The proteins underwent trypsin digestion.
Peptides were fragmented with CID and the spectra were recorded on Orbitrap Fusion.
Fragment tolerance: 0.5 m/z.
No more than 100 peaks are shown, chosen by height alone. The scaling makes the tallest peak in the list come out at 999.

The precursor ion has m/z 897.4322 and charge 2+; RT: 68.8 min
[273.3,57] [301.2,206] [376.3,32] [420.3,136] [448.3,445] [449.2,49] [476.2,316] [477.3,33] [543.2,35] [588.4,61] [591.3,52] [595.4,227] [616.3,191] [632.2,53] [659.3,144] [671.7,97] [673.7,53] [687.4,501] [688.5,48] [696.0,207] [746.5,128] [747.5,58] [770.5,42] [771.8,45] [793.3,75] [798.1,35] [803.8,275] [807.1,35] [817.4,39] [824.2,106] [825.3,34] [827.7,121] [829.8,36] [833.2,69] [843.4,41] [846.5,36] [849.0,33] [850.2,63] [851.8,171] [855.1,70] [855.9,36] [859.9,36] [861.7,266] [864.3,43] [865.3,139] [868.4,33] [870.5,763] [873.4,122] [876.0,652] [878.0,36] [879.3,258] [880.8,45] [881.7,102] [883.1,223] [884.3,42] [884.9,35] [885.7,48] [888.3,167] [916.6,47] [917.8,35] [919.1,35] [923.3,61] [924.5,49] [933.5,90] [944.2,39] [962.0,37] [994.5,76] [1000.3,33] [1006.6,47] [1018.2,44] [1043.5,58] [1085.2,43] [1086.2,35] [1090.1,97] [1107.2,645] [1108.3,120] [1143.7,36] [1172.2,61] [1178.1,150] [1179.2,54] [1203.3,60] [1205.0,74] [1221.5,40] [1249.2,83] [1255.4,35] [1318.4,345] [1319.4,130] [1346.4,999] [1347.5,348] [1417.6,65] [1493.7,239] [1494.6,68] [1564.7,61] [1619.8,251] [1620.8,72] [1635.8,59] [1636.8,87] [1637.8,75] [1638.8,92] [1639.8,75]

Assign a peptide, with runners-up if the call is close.
(tmt)-AFPAAPC(cam)C(cam)VDVSDR (firm)

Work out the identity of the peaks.
y4+ 476.2, y5+ 591.3, y9+ 1107.2, y11+ 1249.2, y12+ 1346.4, y13+ 1493.7, b1+ 301.2, b2+ 448.3, b4+ 616.3, b5+ 687.4, b10+ 1318.4, b11+ 1417.6, b13+ 1619.8, a2+ 420.3, a4+ 588.4, a5+ 659.3, parent-H2O++ 888.3, b2+ isotope 449.2, y4+ isotope 477.3, b5+ isotope 688.5, y9+ isotope 1108.3, b10+ isotope 1319.4, y12+ isotope 1347.5, y13+ isotope 1494.6, b13+ isotope 1620.8

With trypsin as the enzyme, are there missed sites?
None were missed.